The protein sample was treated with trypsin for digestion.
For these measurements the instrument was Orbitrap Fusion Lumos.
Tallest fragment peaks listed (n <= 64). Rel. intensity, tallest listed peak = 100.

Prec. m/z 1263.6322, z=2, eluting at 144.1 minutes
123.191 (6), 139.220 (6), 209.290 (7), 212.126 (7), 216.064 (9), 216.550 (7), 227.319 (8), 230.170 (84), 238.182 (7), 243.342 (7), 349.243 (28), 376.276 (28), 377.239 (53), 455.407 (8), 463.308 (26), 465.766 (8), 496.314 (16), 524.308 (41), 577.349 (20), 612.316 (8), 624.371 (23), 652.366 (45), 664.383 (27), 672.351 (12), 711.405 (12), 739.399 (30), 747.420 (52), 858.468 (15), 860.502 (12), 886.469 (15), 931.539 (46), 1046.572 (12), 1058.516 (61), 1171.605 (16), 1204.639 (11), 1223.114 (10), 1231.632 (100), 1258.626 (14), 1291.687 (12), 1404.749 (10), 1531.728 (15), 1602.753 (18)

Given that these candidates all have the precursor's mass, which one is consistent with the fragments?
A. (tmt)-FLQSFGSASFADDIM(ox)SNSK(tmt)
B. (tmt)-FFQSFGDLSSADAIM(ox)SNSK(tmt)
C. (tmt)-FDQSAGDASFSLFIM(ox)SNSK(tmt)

Answer: B ((tmt)-FFQSFGDLSSADAIM(ox)SNSK(tmt)).

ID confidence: 0.99
Ion assignments: {"376.28": "y_1", "463.31": "y_2", "577.35": "y_3", "664.38": "y_4", "377.24": "b_1", "524.31": "b_2", "652.37": "b_3", "739.40": "b_4", "886.47": "b_5", "1058.52": "b_7", "1171.61": "b_8", "1258.63": "b_9", "1531.73": "b_12", "1602.75": "b_13", "747.42": "y_5-CH4SO", "860.50": "y_6-CH4SO", "931.54": "y_7-CH4SO", "1046.57": "y_8-CH4SO", "1204.64": "y_10-CH4SO", "1404.75": "y_12-CH4SO", "349.24": "a_1", "496.31": "a_2", "624.37": "a_3", "711.41": "a_4", "858.47": "a_5", "1231.63": "precursor-CH4SO^2+", "230.17": "intact tag"}